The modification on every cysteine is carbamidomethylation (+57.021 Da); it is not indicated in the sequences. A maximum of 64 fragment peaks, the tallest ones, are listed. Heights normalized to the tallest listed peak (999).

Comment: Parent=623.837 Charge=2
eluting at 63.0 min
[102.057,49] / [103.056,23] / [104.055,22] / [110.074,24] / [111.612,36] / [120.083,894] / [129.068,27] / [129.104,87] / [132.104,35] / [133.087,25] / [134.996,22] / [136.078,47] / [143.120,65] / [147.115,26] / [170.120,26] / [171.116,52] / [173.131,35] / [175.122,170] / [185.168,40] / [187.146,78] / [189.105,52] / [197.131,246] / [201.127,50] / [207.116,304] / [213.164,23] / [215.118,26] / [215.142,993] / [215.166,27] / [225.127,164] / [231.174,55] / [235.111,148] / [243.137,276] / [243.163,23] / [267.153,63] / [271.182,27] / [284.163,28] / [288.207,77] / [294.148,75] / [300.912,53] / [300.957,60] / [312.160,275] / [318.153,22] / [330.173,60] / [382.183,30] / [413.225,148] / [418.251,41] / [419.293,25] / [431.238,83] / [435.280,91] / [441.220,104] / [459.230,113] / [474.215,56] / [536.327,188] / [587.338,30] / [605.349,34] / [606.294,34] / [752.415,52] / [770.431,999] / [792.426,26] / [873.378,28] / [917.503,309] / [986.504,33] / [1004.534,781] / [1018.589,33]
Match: ELSFFSTFIR (confidence 99%)
Calculated monoisotopic mass: 1245.6394 Da
Share of listed intensity explained: 76%
Cleavages seen: 7 of 9
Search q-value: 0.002
Organism: Brochothrix thermosphacta
Measured neutral mass: 1245.659 Da
Order not fixed by the main ion series: E1-L2, F5-S6
Annotation:
[102.057,49] = a1 / [103.056,23] = ? / [104.055,22] = ? / [110.074,24] = ? / [111.612,36] = ? / [120.083,894] = imm. F / [129.068,27] = ? / [129.104,87] = ? / [132.104,35] = ? / [133.087,25] = ? / [134.996,22] = ? / [136.078,47] = ? / [143.120,65] = ? / [147.115,26] = ? / [170.120,26] = ? / [171.116,52] = ? / [173.131,35] = int. LS-CO / [175.122,170] = y1 / [185.168,40] = ? / [187.146,78] = ? / [189.105,52] = ? / [197.131,246] = ? / [201.127,50] = int. LS / [207.116,304] = int. SF-CO / [213.164,23] = ? / [215.118,26] = ? / [215.142,993] = a2 / [215.166,27] = ? / [225.127,164] = b2-H2O / [231.174,55] = ? / [235.111,148] = int. SF / [243.137,276] = b2 / [243.163,23] = ? / [267.153,63] = ? / [271.182,27] = y2-NH3 / [284.163,28] = ? / [288.207,77] = y2 / [294.148,75] = ? / [300.912,53] = ? / [300.957,60] = ? / [312.160,275] = b3-H2O / [318.153,22] = ? / [330.173,60] = b3 / [382.183,30] = int. SFF / [413.225,148] = ? / [418.251,41] = y3-NH3 / [419.293,25] = ? / [431.238,83] = ? / [435.280,91] = y3 / [441.220,104] = ? / [459.230,113] = b4-H2O / [474.215,56] = ? / [536.327,188] = y4 / [587.338,30] = ? / [605.349,34] = y5-H2O / [606.294,34] = ? / [752.415,52] = y6-H2O / [770.431,999] = y6 / [792.426,26] = ? / [873.378,28] = ? / [917.503,309] = y7 / [986.504,33] = ? / [1004.534,781] = y8 / [1018.589,33] = ?

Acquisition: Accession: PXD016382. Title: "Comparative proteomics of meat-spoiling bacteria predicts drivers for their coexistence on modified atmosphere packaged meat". Cells lysed in 8 M urea by bead beating, reduced (DTT), alkylated (chloroacetamide), trypsin digested, desalted; nanoLC C18 50 min gradient on Q Exactive HF-X, DDA, HCD, positive mode, label-free quantification. Experimental condition: material: bacterial cells; medium: meat simulation medium; time: exponential growth phase. Digestion enzyme: trypsin. Fragment spectra were generated by HCD and measured on Q Exactive HF-X.